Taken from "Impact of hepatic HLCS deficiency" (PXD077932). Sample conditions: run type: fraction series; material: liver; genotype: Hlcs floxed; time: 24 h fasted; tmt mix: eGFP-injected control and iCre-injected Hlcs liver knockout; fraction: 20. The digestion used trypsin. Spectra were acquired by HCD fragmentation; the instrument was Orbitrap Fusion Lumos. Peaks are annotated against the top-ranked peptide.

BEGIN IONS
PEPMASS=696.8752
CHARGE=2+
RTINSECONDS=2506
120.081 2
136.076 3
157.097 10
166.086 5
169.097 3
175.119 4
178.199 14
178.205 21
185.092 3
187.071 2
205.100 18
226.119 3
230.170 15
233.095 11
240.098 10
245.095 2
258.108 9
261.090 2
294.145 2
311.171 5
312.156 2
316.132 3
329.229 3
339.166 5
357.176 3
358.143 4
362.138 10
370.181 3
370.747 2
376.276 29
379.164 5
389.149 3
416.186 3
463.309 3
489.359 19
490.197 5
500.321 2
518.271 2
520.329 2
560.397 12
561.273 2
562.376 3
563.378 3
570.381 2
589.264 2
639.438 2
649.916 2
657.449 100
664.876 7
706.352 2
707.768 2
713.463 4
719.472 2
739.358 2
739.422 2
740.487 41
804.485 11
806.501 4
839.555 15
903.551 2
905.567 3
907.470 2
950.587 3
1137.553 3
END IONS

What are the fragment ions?
y1+ = 376.276; y2+ = 489.359; y3+ = 560.397; y4+ = 657.449; y5+ = 804.485; y6+ = 903.551; b2+ = 233.095; b3+ = 362.138; b4+ = 490.197; b5+ = 589.264; y4-H2O+ = 639.438; y5-CH4SO+ = 740.487; y6-CH4SO+ = 839.555; a2+ = 205.100; a5+ = 561.273; precursor-CH4SO++ = 664.876; internal PA = 169.097; internal EQ-H2O = 240.098; internal M[Oxidation]P = 245.095; internal EQ = 258.108; internal ME = 261.090; internal M[Oxidation]PA = 316.132; internal EQV-H2O = 339.166; internal EQV = 357.176; internal MEQ = 389.149; intact tag = 230.170

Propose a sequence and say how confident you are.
{"TMEQVM[Oxidation]PALK[TMT6plex]": "99%"}